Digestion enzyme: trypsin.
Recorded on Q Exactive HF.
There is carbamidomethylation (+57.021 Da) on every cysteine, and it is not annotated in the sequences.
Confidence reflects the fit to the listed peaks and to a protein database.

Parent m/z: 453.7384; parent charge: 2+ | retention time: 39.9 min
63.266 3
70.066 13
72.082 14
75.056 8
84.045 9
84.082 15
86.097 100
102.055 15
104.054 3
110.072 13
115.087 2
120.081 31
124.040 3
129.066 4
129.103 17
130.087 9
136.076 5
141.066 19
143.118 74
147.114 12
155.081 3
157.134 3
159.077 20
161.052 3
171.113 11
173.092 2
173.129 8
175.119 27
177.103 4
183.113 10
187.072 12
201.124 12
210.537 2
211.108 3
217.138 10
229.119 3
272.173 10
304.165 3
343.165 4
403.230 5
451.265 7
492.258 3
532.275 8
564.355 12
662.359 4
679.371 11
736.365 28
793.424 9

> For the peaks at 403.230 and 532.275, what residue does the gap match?
With a residue mass of 129.043, glutamate (E) matches the gap of 129.045.

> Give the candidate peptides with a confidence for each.
#1 GIGFEVER [98%]

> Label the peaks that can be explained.
175.119 y1 +R, 304.165 y2 +E, 403.230 y3 +V, 532.275 y4 +E, 736.365 y6 +GF, 171.113 b2 +GI, 143.118 a2, 201.124 internal EV-CO, 211.108 internal EV-H2O, 229.119 internal EV, 72.082 Imm-V, 84.045 Imm-E-H2O, 86.097 Imm-L/I, 102.055 Imm-E, 120.081 Imm-F

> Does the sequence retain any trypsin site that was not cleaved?
Zero missed sites.

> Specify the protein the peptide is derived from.
Peptide ABC transporter substrate-binding protein (MLI01_09800, A0A4Y4B2U1, Microbacterium maritypicum), residues 308 to 315.